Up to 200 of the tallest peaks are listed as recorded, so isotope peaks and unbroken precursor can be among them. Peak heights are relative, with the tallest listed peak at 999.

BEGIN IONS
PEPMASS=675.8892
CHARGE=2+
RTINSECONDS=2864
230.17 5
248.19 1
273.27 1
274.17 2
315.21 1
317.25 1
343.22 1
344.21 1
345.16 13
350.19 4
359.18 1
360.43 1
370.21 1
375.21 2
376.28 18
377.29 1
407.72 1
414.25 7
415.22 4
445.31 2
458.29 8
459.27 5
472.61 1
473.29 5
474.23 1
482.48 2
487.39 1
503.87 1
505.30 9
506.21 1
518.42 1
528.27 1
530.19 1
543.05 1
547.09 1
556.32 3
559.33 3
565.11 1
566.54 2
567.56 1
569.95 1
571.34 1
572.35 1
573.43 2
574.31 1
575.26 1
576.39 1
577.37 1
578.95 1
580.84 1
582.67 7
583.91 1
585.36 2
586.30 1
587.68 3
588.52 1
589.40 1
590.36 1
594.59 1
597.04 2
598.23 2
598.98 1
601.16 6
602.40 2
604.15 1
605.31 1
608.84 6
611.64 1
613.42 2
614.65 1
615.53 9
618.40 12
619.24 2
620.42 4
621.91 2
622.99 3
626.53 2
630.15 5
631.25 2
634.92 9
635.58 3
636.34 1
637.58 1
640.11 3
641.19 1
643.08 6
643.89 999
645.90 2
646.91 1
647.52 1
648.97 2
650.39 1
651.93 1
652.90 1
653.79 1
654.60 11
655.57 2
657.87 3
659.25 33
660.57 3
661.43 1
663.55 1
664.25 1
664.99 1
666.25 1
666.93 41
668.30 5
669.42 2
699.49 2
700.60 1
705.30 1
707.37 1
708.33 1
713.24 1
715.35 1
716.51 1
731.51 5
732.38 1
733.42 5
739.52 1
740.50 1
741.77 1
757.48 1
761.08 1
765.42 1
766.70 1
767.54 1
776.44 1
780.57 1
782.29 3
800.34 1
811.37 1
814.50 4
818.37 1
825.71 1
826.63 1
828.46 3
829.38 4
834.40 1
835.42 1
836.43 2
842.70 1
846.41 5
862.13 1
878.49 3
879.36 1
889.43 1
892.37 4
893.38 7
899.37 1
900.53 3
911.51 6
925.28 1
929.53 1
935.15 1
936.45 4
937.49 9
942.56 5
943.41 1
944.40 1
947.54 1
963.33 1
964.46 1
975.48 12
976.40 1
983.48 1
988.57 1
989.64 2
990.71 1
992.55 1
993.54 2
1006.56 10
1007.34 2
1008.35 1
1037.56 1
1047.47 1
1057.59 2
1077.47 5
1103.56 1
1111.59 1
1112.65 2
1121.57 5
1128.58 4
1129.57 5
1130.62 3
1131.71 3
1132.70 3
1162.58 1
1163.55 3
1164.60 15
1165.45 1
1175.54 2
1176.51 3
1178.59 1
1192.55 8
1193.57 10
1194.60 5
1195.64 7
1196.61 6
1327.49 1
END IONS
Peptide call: (tmt)-DQM(ox)ILEK(tmt) [85%]
Modifications: a TMT 6/10/11-plex tag on the N-terminus, oxidation on M3 and a TMT 6/10/11-plex tag on K7 | Elemental formula: C53[13C]8H105N11[15N]2O18S | Precursor error: +0.6 ppm | Bond coverage: 0 of 6 | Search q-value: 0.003 | Measured neutral mass: 1349.764 Da
Fragment assignments: parent-18^2 (666.93)

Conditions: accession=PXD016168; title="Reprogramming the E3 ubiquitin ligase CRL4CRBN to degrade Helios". The sample derives from Homo sapiens. Conditions of this sample: run type: fraction series; strain: Jurkat; material: cells; health: T-cell acute lymphoblastic leukemia cell line; time: 4 hours; tmt channels: vehicle (DMSO) x3, ALV1 1 µM, ALV2 1 µM; fraction: 2. The peptides result from digestion with trypsin. For these measurements the instrument was Orbitrap Fusion Lumos and fragmentation was done by CID. Fragment tolerance: 0.5 m/z.